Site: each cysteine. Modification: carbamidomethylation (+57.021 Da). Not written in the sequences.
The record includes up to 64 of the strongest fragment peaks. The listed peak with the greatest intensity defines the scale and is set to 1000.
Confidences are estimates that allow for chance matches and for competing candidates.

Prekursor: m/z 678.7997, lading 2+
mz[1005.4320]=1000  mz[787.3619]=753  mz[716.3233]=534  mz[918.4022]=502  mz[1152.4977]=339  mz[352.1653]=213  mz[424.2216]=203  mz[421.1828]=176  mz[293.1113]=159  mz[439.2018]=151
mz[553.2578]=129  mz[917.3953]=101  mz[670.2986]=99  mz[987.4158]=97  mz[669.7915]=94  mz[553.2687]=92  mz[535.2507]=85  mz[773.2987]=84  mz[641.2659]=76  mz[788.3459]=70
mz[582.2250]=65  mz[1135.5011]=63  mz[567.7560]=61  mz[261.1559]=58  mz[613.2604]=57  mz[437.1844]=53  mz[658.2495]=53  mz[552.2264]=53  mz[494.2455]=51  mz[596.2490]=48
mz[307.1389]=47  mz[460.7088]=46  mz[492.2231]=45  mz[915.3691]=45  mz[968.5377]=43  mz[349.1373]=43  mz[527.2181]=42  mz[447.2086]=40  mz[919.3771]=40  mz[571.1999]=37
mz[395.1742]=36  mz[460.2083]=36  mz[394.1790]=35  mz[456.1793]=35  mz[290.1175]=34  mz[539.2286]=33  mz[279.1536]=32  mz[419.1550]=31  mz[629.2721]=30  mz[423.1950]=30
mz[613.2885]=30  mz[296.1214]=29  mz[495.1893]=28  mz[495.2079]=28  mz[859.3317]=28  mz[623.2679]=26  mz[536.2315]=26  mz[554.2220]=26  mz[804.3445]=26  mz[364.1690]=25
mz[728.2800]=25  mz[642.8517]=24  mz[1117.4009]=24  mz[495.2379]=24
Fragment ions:
mz,ion
261.1559,y2
424.2216,y3
553.2578,y4
716.3233,y5
787.3619,y6
394.1790,y6++
918.4022,y7
1005.4320,y8
1152.4977,y9
352.1653,b3
439.2018,b4
641.2659,b6
804.3445,b7
535.2507,y4-H2O
536.2315,y4-NH3
987.4158,y8-H2O
567.7560,y9-H2O++
421.1828,b4-H2O
552.2264,b5-H2O
623.2679,b6-H2O
915.3691,b8-H2O
669.7915,parent-H2O++
670.2986,parent-NH3++
290.1175,SMA internal
293.1113,YE internal
437.1844,FSMA internal
456.1793,YEY internal
495.1893,MAYE internal
Rank 1: GFFSMAYEYNK
Match confidence: 0.99
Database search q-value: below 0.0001
Protein: TonB-dependent outer membrane receptor (CCNA_01155, A0A0H3C8S1)
Observed mass: 1355.585 Da

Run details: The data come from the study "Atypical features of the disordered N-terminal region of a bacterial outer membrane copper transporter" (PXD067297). The sample under study is from Caulobacter vibrioides NA1000. Conditions of this sample: strain: NA1000; medium: PYE. Cleaved with trypsin. The experiment used timsTOF Pro as its mass spectrometer.